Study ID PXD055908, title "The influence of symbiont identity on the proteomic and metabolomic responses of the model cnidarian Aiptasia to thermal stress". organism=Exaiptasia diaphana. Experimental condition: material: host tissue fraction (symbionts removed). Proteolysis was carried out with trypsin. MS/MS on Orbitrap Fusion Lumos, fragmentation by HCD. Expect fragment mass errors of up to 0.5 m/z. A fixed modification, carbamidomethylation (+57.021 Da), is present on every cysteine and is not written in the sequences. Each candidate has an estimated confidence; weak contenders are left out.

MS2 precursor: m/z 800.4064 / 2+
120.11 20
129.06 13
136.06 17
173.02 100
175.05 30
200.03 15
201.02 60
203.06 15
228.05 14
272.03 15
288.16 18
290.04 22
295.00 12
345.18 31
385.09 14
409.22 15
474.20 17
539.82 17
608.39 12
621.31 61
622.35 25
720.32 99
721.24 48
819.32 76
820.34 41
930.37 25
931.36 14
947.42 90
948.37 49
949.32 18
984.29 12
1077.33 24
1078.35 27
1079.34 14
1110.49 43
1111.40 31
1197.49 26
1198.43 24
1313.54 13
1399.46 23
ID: SLSDSYQVVFEGIR
Confidence: firm
Formula: C71H110N18O24; Calculated mass: 1598.7940 Da; Cleavages seen: 10 of 13; Protein match: MAM domain-containing protein (A0A913XHK4); Order not shown by the fragments: S1-L2, S3-D4, G12-I13
Peaks accounted for:
120.11: imm F
136.06: imm Y
173.02: a2
175.05: y1
201.02: b2
288.16: y2 or b3
345.18: y3
385.09: b4-H2O
474.20: y4
621.31: y5
622.35: y5+i
720.32: y6
721.24: y6+i
819.32: y7
820.34: y7+i
930.37: y8-NH3
931.36: y8-NH3+i
947.42: y8
948.37: y8+i
1110.49: y9
1111.40: y9+i
1197.49: y10
1198.43: y10+i
1399.46: y12